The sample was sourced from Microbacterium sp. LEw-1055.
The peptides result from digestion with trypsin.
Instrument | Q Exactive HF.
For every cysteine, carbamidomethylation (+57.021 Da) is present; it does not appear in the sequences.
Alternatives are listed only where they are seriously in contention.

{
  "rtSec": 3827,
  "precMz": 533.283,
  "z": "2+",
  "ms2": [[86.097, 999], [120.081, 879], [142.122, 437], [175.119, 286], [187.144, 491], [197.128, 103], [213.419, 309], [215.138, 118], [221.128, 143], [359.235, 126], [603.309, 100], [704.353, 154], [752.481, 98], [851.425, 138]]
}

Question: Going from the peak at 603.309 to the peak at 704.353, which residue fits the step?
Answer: The residue mass of threonine (T) is 101.048, which matches the gap of 101.044.

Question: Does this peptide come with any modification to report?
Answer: No, none to report.

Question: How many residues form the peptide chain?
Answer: It has 9 residues.

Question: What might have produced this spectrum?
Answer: LTFTEDIAR (99%)

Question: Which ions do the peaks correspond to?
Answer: 86.097 = L/I immonium; 120.081 = F immonium; 175.119 = y1; 187.144 = a2; 197.128 = b2-H2O; 215.138 = b2; 359.235 = y3; 603.309 = y5; 704.353 = y6; 851.425 = y7

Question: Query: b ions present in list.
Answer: b2.

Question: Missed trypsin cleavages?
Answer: Zero.

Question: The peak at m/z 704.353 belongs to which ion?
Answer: m/z 704.353 is y6: the last 6 residues (TEDIAR), charge 1+.

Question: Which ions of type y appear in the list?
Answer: y1, y3, y5, y6 and y7.